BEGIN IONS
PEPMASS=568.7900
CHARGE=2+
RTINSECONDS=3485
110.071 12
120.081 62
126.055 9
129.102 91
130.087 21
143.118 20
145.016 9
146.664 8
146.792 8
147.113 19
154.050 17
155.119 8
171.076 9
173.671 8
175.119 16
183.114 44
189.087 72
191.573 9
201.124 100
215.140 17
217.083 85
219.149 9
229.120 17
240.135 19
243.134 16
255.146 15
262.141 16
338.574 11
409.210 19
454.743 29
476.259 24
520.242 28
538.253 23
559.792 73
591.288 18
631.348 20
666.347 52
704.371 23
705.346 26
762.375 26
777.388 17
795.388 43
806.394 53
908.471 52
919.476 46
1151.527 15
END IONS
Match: EVLEKEFDK
Match confidence: fairly high, 90%
Mods: none | Elemental formula: C51H81N11O18 | Explained intensity: 52% | Bond coverage: 7 of 8
Labelled peaks: 120.081 imm F | 129.102 y1-H2O+ | 130.087 y1-NH3+ | 147.113 y1+ | 201.124 a2+ | 215.140 int LE-CO | 229.120 b2+ | 243.134 int LE | 262.141 y2+ | 409.210 y3+ | 454.743 y7++ | 520.242 y4-H2O+ | 538.253 y4+ | 559.792 parent-H2O++ | 666.347 y5+ | 777.388 y6-H2O+ | 795.388 y6+ | 908.471 y7+

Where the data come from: The sample originates from Homo sapiens. Fragmentation method: HCD.